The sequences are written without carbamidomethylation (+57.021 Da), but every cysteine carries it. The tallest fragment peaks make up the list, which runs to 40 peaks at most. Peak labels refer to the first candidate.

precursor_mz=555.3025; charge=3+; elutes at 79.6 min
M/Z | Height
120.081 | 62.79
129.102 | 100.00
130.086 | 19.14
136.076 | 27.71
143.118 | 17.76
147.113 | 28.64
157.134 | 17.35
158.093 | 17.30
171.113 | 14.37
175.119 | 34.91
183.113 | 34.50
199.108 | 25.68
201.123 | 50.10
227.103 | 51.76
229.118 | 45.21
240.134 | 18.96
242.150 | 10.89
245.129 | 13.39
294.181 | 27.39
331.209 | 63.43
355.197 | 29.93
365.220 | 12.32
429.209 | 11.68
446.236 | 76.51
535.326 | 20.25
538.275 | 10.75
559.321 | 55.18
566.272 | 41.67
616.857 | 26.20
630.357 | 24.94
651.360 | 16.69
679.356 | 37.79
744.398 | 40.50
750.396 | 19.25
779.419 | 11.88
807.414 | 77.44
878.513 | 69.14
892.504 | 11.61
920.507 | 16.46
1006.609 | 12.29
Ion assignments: 175.119 [y1 +R], 331.209 [y3 +GV], 446.236 [y4 +D], 559.321 [y5 +L], 630.357 [y6 +A], 744.398 [y7 +N], 566.272 [b4], 679.356 [b5 +I], 750.396 [b6 +A], 807.414 [b7 +G], 920.507 [b8 +L], 158.093 [y1-NH3], 429.209 [y4-NH3], 538.275 [a4], 651.360 [a5], 779.419 [a7], 892.504 [a8], 143.118 [internal GL-CO], 171.113 [internal GL], 201.123 [internal LD-CO], 229.118 [internal LD], 242.150 [internal IAG], 120.081 [immonium F]
Interpretation: RDFFIAGLNALDGVR
ID confidence: near certain, 99%
Not ruled out: none
Molecular formula: C75H118N22O21
Calculated monoisotopic mass: 1662.8842 Da
Intensity explained: 59%
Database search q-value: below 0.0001
Source protein: Aminotransferase (MXAN_3386, Q1D6Z0)
Location: 299-313
Organism: Myxococcus xanthus
Precursor neutral mass: 1662.886 Da
Residues the ladder does not order: R1-F4, G13-V14

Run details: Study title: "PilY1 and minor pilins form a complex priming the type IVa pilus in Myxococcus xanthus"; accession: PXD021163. Sample: Myxococcus xanthus DK 1622. Conditions of this sample: strain: DK1622 derivative. The sample was digested using trypsin. Instrument used: Q Exactive.